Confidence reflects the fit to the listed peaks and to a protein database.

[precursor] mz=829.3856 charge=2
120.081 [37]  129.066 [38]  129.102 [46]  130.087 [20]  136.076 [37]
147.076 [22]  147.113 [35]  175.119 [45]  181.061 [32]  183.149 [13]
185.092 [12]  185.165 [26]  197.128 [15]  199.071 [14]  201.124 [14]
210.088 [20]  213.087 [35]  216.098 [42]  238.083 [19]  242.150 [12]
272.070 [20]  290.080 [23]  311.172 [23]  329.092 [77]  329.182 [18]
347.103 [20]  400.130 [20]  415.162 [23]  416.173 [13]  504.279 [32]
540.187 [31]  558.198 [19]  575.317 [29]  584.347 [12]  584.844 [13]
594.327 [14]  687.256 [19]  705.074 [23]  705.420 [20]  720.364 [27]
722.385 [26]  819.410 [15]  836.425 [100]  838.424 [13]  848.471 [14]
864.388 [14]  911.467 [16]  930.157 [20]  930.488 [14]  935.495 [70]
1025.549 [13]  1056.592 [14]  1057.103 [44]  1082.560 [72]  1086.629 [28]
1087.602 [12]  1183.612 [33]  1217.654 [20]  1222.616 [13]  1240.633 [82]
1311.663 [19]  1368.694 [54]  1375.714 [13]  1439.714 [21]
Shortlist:
#1 EC[Carbamidomethyl]GAGTFVNFASLER | 99%
Calculated monoisotopic mass: 1656.7566 Da
Error: +0.0 ppm
Matched intensity: 48%
Interpreted peaks: imm F (120.081), internal GA (129.066), y1 (175.119), internal SL (201.124), b2-H2O (272.070), b2 (290.080), b3-H2O (329.092), b3 (347.103), b4-H2O (400.130), y4 (504.279), b6-H2O (558.198), y5 (575.317), y6 (722.385), y7 (836.425), y8 (935.495), y9 (1082.560), y10 (1183.612), y11-H2O (1222.616), y11 (1240.633), y12 (1311.663), y13 (1368.694)

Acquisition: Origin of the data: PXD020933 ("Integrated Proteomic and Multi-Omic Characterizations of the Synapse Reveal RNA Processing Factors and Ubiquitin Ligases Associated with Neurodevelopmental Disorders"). The study covers Homo sapiens and Mus musculus. Recorded for this sample: strain: hiPSC-derived induced neurons; material: induced neurons; time: 3 weeks; extract: postsynaptic density fraction. Digestion was done with trypsin. Fragment spectra were generated by HCD and measured on Q Exactive.